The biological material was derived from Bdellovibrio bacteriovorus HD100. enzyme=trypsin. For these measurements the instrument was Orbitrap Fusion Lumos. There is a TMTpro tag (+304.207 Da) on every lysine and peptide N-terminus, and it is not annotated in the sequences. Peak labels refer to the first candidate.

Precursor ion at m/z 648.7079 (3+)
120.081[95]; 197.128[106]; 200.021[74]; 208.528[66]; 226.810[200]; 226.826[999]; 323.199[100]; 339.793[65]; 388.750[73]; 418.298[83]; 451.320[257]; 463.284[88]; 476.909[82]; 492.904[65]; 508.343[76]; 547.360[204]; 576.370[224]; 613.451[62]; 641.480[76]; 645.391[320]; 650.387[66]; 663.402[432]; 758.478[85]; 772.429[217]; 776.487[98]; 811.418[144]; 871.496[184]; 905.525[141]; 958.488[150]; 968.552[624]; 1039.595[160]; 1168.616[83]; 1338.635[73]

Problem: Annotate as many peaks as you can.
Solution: 197.128 (internal PV); 463.284 (b2); 576.370 (b3); 645.391 (b4-H2O); 663.402 (b4); 758.478 (b5-H2O); 772.429 (y6); 776.487 (b5); 871.496 (y7); 905.525 (b6); 968.552 (y8); 1039.595 (y9); 1168.616 (y10)

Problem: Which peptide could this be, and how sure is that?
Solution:
- SALSLEAPVNELQLR [99%]